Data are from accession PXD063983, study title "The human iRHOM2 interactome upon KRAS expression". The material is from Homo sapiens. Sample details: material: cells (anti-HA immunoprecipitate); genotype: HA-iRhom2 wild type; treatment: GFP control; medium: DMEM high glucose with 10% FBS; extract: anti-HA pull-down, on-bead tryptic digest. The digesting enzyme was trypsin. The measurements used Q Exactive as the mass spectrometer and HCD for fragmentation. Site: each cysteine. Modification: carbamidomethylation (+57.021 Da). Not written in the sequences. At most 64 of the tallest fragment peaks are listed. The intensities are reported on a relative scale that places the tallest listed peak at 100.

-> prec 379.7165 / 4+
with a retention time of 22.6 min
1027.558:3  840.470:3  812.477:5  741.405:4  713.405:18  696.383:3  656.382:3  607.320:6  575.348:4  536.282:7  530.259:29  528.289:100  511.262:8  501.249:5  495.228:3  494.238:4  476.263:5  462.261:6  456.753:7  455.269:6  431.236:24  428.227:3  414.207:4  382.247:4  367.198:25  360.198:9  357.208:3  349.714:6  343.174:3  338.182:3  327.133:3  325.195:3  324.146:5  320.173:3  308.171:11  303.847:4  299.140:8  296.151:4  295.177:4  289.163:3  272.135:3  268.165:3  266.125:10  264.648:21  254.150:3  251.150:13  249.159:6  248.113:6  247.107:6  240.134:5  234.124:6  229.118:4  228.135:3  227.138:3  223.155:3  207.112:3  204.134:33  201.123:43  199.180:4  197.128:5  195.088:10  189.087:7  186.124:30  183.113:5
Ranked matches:
- DLIHGAPVGKPAANR [0.99]
Modified residues: none
Elemental formula: C66H110N22O19
Calculated monoisotopic mass: 1514.8318 Da
Precursor error: +3.4 ppm
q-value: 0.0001
Neutral mass: 1514.837 Da
Order not fixed by the main ion series: D1-L2, I3-H4, N14-R15
Interpreted peaks: 186.124 -> internal GK | 195.088 -> internal HG | 197.128 -> internal PV | 201.123 -> a2 | 223.155 -> internal IH-CO | 229.118 -> b2 | 240.134 -> b4++ | 251.150 -> internal IH | 254.150 -> internal PVG | 264.648 -> y5++ | 266.125 -> internal HGA | 268.165 -> internal APV | 272.135 -> y2-NH3 | 289.163 -> y2 | 303.847 -> y9+++ | 308.171 -> internal IHG | 343.174 -> y3-NH3 | 357.208 -> y7++ | 360.198 -> y3 | 382.247 -> internal PVGK | 414.207 -> y4-NH3 | 431.236 -> y4 | 455.269 -> y9++ | 511.262 -> y5-NH3 | 528.289 -> y5 | 536.282 -> b5 | 607.320 -> b6 | 656.382 -> y6 | 696.383 -> y7-NH3 | 713.405 -> y7 | 812.477 -> y8